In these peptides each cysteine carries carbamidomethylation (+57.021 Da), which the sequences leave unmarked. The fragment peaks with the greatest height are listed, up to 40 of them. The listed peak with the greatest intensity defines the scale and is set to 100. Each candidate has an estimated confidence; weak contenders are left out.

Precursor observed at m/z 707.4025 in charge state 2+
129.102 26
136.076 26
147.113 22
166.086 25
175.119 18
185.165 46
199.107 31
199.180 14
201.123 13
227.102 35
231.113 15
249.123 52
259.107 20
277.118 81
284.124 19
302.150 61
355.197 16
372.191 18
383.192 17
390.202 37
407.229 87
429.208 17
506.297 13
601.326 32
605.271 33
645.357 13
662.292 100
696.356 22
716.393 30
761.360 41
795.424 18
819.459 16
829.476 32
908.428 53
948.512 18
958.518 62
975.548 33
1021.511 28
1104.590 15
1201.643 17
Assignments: y1-H2O = 129.102, imm. Y = 136.076, y1 = 147.113, a2 = 185.165, internal-PEG = 284.124, internal-VPEG = 383.192, y3-NH3 = 390.202, y3 = 407.229, y4 = 506.297, y11^2+ = 601.326, b8 = 795.424, y7 = 819.459, y9-NH3 = 958.518, y9 = 975.548, y10 = 1104.590, y11 = 1201.643
Plausible peptides:
- LVPEGVEALVPYK (prob. 0.99)
Modifications: none
Monoisotopic mass: 1412.7915 Da
Matched intensity: 38%
Bonds covered: 8 of 12
Precursor neutral mass: 1412.790 Da
Order not shown by the fragments: L1-V2, G5-V6, E7-A8, P11-Y12
Probably co-isolated: EFIIFVGPSGCGK, charge 2, m/z 705.86; its peaks: b2 = 277.118, y6 = 605.271, y7 = 662.292, y8 = 761.360, y9 = 908.428, y10 = 1021.511

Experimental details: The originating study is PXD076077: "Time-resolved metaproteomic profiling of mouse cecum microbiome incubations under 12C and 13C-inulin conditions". Cecal microbial cells incubated anaerobically at 37 °C in 10-fold diluted Gifu medium with 4 g/l inulin or U-13C-inulin; proteins trypsin-digested; label-free DDA LC-MS/MS on Orbitrap Fusion. Protease for the digest: trypsin. Acquisition details: instrument Orbitrap Fusion, fragmentation HCD.